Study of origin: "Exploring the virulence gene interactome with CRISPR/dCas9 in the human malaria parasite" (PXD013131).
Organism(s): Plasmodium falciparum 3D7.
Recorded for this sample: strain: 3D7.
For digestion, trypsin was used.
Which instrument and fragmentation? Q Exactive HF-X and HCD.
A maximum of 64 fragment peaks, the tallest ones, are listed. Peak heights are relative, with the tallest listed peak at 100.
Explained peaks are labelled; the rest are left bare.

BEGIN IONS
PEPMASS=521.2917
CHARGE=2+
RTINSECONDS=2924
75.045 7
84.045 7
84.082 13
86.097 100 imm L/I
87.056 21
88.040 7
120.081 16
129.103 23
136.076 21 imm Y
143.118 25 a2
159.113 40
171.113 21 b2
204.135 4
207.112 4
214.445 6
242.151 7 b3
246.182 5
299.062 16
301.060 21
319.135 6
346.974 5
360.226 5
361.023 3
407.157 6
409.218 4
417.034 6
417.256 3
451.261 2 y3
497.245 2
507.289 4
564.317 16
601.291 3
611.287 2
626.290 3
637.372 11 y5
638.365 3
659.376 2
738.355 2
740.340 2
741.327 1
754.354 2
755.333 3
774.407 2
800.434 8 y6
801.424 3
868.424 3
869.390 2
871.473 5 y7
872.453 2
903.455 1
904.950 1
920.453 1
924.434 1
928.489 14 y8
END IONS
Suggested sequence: IGAYSVIYR
Assignment confidence: 98%
Chemical formula: C49H76N12O13; Precursor error: +3.2 ppm; Bond coverage: 5 of 8; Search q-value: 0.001; Protein's organism: Plasmodium falciparum; Observed mass: 1040.569 Da; Order not shown by the fragments: S5-V6, I7-R9